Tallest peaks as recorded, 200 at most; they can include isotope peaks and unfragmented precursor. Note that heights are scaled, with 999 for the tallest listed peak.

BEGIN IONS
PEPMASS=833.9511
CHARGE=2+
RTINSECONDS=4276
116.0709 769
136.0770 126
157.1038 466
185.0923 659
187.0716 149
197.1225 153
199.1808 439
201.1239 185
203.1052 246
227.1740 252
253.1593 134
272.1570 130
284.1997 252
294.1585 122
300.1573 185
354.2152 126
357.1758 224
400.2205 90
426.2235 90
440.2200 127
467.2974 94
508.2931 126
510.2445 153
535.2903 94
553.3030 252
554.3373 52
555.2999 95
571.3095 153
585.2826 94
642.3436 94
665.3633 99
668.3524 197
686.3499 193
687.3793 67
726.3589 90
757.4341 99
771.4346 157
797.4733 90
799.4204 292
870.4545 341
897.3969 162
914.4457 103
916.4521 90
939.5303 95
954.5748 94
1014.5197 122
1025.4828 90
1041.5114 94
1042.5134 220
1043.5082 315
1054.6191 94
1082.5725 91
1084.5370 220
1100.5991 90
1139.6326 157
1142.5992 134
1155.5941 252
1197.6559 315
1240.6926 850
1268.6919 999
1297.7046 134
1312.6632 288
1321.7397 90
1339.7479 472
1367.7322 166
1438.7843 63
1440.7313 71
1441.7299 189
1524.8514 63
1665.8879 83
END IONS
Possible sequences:
1) LLGADLTIREGEVPSP, 0.95
Modified residues: none
Molecular formula: C73H123N19O25
Calculated monoisotopic mass: 1665.8938 Da
Precursor mass error: -3.7 ppm
Cleavages seen: 11 of 15
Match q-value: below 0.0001
From protein: UDP-N-acetylglucosamine 1-carboxyvinyltransferase (Cgl0352, Q8NTF5)
Measured neutral mass: 1665.888 Da
Order not shown by the fragments: L6-I8, R9-E10
Peak assignments: 116.0709 y1, 185.0923 y2-H2O, 199.1808 a2, 203.1052 y2, 227.1740 b2, 284.1997 b3, 300.1573 y3, 357.1758 int LGAD, 585.2826 y6, 797.4733 b8, 1139.6326 b11, 1197.6559 y11, 1240.6926 a12, 1268.6919 b12, 1312.6632 y12, 1339.7479 a13, 1367.7322 b13, 1440.7313 y14

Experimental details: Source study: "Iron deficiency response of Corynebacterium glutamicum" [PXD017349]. Source species: Corynebacterium glutamicum ATCC 13032. Conditions of this sample: strain: ATCC 13032; genotype: wild type; material: cells; medium: glucose minimal medium; time: late exponential phase; treatment: regular iron; dose: 36 µM iron. Protein digestion was performed with trypsin. The mass spectrometer used for acquisition was TripleTOF 6600.